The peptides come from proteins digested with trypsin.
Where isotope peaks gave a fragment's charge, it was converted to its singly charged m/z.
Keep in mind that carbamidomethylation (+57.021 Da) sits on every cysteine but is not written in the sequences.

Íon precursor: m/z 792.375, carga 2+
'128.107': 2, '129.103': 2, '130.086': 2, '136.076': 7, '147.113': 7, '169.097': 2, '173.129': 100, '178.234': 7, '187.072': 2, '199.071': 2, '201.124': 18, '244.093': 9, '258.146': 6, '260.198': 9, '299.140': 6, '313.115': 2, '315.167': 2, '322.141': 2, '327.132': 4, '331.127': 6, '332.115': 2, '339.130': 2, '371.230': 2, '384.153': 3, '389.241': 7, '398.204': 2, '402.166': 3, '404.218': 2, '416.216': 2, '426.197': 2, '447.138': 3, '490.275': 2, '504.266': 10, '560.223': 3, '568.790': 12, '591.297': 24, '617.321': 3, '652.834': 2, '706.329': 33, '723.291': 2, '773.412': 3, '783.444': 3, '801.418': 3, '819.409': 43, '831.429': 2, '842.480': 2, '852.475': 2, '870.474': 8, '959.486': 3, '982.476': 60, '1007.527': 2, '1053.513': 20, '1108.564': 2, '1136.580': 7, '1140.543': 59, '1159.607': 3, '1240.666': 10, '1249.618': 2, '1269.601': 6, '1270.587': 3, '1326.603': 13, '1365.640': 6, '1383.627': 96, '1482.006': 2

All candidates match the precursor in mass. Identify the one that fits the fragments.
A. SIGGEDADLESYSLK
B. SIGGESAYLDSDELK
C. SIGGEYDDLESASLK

B: SIGGESAYLDSDELK. The b and y ions that match come to 9 for A, 16 for B and 9 for C.

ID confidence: 99%
Fragment annotation:
173.129 a2
1383.627 y13
982.476 y8
1140.543 y10
819.409 y7
706.329 y6
591.297 y5
1053.513 y9
201.124 b2
1326.603 y12
504.266 y4
244.093 internal-GGE
260.198 y2
136.076 imm. Y
147.113 y1
389.241 y3
331.127 internal-GGES
1269.601 y11
258.146 b3
447.138 internal-DSDE
187.072 internal-GE
315.167 b4
426.197 b5-H2O
322.141 internal-SAY
371.230 y3-H2O
130.086 y1-NH3
129.103 y1-H2O